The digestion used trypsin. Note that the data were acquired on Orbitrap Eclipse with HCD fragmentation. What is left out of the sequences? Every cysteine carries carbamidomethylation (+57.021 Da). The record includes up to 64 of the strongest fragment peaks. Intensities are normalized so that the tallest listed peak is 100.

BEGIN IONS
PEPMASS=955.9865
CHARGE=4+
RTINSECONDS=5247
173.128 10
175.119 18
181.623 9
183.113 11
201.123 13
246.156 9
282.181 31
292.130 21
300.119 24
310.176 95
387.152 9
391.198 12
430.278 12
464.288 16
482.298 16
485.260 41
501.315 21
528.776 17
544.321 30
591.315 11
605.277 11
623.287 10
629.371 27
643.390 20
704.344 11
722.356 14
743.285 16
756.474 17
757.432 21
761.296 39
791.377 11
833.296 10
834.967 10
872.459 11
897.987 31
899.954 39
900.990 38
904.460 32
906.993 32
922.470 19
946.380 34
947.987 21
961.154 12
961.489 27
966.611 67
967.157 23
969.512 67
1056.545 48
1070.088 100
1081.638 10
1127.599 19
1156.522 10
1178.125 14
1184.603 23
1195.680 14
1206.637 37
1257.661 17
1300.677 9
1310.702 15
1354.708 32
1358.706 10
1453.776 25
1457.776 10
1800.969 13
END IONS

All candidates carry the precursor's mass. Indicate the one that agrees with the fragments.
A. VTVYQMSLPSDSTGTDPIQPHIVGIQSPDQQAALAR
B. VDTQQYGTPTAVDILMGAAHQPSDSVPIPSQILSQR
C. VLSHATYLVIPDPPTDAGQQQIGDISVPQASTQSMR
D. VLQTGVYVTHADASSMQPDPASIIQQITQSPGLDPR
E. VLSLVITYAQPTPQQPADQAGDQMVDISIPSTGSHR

Option A: VTVYQMSLPSDSTGTDPIQPHIVGIQSPDQQAALAR. How many b and y ions does each candidate match? 26 for A, 1 for B, 1 for C, 1 for D and 1 for E.

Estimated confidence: firm, 99%
Assigned peaks:
1070.088 → y20 2+
969.512 → y9
1056.545 → y10
485.260 → y9 2+
900.990 → y17 2+
1206.637 → y23 2+
1354.708 → y13
904.460 → b8-H2O
282.181 → b3-H2O
629.371 → y6
1453.776 → y14
300.119 → int. PSD
1184.603 → y11
967.157 → y28 3+
501.315 → y5
757.432 → y7
292.130 → int. YQ
1127.599 → y21 2+
922.470 → b8
175.119 → y1
528.776 → y10 2+
1178.125 → y22 2+
722.356 → b6
201.123 → b2
1800.969 → y17
430.278 → y4
391.198 → int. VYQ
704.344 → b6-H2O
791.377 → b7-H2O
872.459 → y8
591.315 → b5
183.113 → b2-H2O
173.128 → a2
1300.677 → y25 2+
387.152 → int. PSDS
246.156 → y2